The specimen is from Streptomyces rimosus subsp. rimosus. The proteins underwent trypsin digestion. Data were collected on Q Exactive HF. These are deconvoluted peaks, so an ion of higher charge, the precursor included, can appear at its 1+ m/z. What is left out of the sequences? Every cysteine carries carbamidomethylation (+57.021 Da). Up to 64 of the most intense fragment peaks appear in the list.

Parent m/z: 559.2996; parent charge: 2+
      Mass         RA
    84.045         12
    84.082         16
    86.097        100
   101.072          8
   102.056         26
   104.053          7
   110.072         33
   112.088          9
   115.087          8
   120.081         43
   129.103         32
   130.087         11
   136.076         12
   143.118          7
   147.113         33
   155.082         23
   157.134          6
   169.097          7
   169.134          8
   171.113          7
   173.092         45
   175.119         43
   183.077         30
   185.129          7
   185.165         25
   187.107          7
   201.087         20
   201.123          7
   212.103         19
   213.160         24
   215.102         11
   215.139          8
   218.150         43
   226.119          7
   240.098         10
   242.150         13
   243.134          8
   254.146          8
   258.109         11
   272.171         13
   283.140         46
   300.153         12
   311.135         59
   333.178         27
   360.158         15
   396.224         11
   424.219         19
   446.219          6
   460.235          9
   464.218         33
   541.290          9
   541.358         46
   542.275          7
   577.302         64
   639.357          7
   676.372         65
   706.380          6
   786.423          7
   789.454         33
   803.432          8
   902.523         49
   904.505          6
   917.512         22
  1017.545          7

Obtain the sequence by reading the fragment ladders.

The neutral mass calculated from the precursor m/z 559.2996 and charge 2+ is 1116.585 Da.

Start at 19.018 (water plus a proton) and follow the y series from the C-terminus:
y1 147.113: +128.095 = K
y2 218.150: +71.037 = A
y3 333.178: +115.028 = D
y4 464.218: +131.040 = M
y5 577.302: +113.084 = L/I
y6 676.372: +99.070 = V
y7 789.454: +113.082 = L/I
y? 917.512: +128.058 = perhaps Q, or A + G (order unknown)
What is left from the last y ion to MH+: 200.08 = perhaps A + E (order unknown)

In the b series, reading runs from the N-terminus and begins at a proton (1.007):
b2 201.087: +200.080 = perhaps A + E (order unknown)
b3 258.109: +57.022 = G

The complement of y 789.454 lies 71.04 from b 258.109: A

What the steps support is (200.080 Da)GALVLMDAK; they leave the rest open. Read L as L or I.

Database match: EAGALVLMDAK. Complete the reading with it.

200.080 = EA (calculated 200.080)
Peptide mass: 1116.585 Da (calculated).

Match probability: 99%
Interpreted peaks: imm(E-18) 84.045 | imm(K-17) 84.082 | imm(L/I) 86.097 | a1 102.056 | imm(M) 104.053 | y1-18 129.103 | y1-17 130.087 | y1 147.113 | int(AL-28) 157.134 | a2 173.092 | b2-18 183.077 | int(AL) 185.129 | int(LV-28) 185.165 | b2 201.087 | y2-17 201.123 | int(LV) 213.160 | y2 218.150 | b3-18 240.098 | int(GAL) 242.150 | b3 258.109 | b4-18 311.135 | y3 333.178 | int(LMD) 360.158 | b5-18 424.219 | y4 464.218 | y5 577.302 | y6 676.372 | y7 789.454 | y9 917.512